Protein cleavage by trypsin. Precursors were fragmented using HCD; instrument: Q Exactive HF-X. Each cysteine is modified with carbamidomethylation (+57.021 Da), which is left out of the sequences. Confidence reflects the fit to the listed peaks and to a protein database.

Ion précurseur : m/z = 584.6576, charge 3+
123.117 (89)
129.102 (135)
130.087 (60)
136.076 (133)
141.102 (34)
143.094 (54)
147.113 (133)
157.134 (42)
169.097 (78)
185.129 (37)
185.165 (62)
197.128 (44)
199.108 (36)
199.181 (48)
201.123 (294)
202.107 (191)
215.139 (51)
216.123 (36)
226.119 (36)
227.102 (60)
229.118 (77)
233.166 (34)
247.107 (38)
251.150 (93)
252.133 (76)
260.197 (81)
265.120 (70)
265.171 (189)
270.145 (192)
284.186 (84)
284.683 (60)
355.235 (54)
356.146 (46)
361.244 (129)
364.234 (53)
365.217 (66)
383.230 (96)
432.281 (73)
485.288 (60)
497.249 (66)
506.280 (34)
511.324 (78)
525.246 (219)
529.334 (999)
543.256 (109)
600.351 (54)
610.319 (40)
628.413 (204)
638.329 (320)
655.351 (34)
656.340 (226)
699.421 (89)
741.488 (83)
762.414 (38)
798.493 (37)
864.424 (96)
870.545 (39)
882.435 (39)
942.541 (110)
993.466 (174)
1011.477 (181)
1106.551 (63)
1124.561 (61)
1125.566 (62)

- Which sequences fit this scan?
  {"EYLHLPEEIVPATLK": "99%"}

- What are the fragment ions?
  129.102 (y1-H2O); 130.087 (y1-NH3); 136.076 (imm. Y); 141.102 (internal PA-CO); 147.113 (y1); 169.097 (internal PA); 197.128 (internal VP); 199.108 (internal PE-CO); 215.139 (internal TL); 227.102 (internal PE); 251.150 (internal LH); 252.133 (internal PAT-H2O); 260.197 (y2); 265.120 (a2); 265.171 (y5^2+); 270.145 (internal PAT); 356.146 (internal PEE); 361.244 (y3); 364.234 (internal LHL); 383.230 (internal PATL); 432.281 (y4); 511.324 (y5-H2O); 525.246 (b4-H2O); 529.334 (y5); 543.256 (b4); 638.329 (b5-H2O); 656.340 (b5); 741.488 (y7); 864.424 (b7-H2O); 882.435 (b7); 993.466 (b8-H2O); 1011.477 (b8); 1106.551 (b9-H2O); 1124.561 (b9); 1125.566 (b9 iso1)

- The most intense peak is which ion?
  Identity of m/z 529.334: y5 - the last 5 residues (PATLK), charge 1+.

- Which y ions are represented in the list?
  y1, y2, y3, y4, y5 and y7.

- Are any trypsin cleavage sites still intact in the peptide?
  No, none.